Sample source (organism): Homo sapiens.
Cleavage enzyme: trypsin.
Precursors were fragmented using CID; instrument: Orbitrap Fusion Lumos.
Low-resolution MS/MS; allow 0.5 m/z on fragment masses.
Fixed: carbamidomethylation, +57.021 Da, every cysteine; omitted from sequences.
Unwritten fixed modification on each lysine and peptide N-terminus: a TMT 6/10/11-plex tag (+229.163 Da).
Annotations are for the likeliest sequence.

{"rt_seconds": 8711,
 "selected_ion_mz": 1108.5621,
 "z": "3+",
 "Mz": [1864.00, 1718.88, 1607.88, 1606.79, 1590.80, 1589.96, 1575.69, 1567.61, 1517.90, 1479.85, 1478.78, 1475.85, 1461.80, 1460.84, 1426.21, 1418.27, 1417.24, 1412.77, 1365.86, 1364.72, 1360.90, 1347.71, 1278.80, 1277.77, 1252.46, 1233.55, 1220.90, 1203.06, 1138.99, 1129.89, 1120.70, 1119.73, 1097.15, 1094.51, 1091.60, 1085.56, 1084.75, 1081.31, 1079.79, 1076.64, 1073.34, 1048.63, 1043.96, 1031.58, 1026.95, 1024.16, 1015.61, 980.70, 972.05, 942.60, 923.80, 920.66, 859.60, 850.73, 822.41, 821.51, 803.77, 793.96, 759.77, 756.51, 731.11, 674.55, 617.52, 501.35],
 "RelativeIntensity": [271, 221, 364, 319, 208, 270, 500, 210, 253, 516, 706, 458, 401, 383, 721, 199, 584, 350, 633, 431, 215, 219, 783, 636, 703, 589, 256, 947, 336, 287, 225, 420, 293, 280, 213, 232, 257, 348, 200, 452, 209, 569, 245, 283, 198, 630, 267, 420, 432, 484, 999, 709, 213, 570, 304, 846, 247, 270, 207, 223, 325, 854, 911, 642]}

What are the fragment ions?
501.35 (b2) | 617.52 (b10^2) | 674.55 (y6 or b11^2) | 731.11 (b12^2) | 756.51 (b5) | 759.77 (b13^2) | 793.96 (b14-H2O^2) | 803.77 (y15^2) | 821.51 (y7) | 822.41 (y7+i) | 859.60 (b15^2) | 920.66 (y8) | 923.80 (b16^2) | 980.70 (b17^2) | 1024.16 (b18^2) | 1031.58 (b8) | 1043.96 (b19-H2O^2 or b19-NH3^2) | 1048.63 (y9) | 1119.73 (y10) | 1120.70 (y10+i) | 1129.89 (b21-H2O^2) | 1138.99 (b21^2) | 1203.06 (b22^2) | 1220.90 (y11) | 1233.55 (b10) | 1252.46 (b23^2) | 1277.77 (y12) | 1347.71 (b11) | 1364.72 (y13) | 1478.78 (y14) | 1479.85 (y14+i) | 1517.90 (b13) | 1575.69 (b29^2) | 1606.79 (y15) | 1607.88 (y15+i) | 1864.00 (y18)

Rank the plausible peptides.
RDSPASTSSDNLGSLQNSGTAQVFSLVAER - very strong

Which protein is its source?
E3 ubiquitin-protein ligase UBR3 (UBR3, Q6ZT12), residues 1013 to 1042.